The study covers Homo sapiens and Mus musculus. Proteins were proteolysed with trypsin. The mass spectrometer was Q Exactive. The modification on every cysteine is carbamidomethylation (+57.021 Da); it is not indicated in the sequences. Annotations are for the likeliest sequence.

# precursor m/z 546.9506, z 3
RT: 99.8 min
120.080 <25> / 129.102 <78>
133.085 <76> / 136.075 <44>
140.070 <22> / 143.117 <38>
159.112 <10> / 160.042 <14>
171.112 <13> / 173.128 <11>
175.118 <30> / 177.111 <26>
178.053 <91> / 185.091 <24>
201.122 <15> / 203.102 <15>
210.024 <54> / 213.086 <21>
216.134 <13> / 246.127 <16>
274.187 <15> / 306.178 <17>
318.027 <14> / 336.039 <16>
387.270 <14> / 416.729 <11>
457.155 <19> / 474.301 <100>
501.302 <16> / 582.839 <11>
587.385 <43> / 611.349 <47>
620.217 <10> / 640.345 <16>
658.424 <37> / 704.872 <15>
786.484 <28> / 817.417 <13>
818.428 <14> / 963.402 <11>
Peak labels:
  175.118 y1
  274.187 y2
  387.270 y3
  474.301 y4
  587.385 y5
  658.424 y6
  786.484 y7
  501.302 y9(2+)
  582.839 y10(2+)
  704.872 y12(2+)
  213.086 b2-H2O
  457.155 b4-H2O
  620.217 b5-H2O
  963.402 b8-H2O
  203.102 a2
  173.128 int LS-CO
  201.122 int LS
  216.134 int SK
  136.075 imm(Y)
Best candidate: ETEDYSKQALSLVR (prob. 99%)
Mods: none
Calculated mass: 1637.8261 Da
Precursor mass error: +2.4 ppm
Cleavages seen: 10 of 13
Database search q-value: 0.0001
Protein match: Laminin subunit gamma-2 (LAMC2, Q13753)
Residues: 781-794
Protein's organism: Homo sapiens
Precursor neutral mass: 1637.830 Da